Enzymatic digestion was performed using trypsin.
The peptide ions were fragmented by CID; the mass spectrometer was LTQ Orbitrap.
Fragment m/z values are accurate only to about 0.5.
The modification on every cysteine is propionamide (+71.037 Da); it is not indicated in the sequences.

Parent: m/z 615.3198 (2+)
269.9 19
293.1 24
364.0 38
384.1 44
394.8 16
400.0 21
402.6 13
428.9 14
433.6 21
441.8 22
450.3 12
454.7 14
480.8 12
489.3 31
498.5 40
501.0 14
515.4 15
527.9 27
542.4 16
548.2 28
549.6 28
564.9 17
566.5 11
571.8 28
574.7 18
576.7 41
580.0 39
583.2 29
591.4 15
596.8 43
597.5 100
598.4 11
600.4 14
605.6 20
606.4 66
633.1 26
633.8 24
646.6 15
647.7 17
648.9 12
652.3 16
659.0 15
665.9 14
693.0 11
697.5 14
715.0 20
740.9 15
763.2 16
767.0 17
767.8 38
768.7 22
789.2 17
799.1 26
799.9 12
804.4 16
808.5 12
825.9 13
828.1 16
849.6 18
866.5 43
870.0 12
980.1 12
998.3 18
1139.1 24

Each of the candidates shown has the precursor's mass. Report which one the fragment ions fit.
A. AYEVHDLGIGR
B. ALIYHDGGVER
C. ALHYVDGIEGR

A, i.e. AYEVHDLGIGR. Series b and y, matched ions: 14 for A, 3 for B and 6 for C.

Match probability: 99%
Assignments:
364.0	b3
384.1	y7^2 or y4-H2O
498.5	y9^2
515.4	y5
580.0	y10^2
600.4	b5
606.4	precursor-H2O^2
767.8	y7
768.7	y7 M+1
866.5	y8